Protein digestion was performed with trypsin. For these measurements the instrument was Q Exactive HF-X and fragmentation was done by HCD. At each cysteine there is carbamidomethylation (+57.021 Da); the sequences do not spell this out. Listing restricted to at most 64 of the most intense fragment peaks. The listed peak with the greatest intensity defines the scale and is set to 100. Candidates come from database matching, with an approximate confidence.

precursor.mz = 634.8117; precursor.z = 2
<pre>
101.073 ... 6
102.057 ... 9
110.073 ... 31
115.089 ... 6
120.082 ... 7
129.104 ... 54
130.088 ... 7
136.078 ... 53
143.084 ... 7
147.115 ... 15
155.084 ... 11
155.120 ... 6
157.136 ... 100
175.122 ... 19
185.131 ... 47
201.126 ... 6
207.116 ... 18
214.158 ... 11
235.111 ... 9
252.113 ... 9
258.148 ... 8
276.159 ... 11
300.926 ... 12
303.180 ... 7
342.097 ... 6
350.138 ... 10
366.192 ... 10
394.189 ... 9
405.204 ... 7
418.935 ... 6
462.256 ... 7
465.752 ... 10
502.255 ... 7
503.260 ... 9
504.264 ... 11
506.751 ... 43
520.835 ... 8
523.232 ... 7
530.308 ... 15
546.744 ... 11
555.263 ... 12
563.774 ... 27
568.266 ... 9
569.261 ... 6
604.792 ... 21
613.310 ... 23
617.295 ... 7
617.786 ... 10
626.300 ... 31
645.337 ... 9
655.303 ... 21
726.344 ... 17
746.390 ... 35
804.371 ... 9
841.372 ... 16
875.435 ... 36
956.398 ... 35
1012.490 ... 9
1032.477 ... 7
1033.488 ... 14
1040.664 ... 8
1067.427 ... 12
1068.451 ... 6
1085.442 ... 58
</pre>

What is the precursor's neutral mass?
1267.609 Da, i.e. (m/z − 1.00728) × 2.

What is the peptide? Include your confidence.
  (carb)-VNHETDNIGAR, probability 85%
  other, probability 15%

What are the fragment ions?
  102.06 imm(E)
  110.07 imm(H)
  115.09 a1
  143.08 b1
  175.12 y1
  303.18 y3
  366.19 a3
  394.19 b3
  506.75 y9^2
  523.23 b4
  530.31 y5
  555.26 y10-17^2
  563.77 y10^2
  626.30 parent-17^2
  645.34 y6
  746.39 y7
  875.44 y8
  1012.49 y9

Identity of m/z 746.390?
m/z 746.390 = y7; the last 7 residues (TDNIGAR), charge 1+.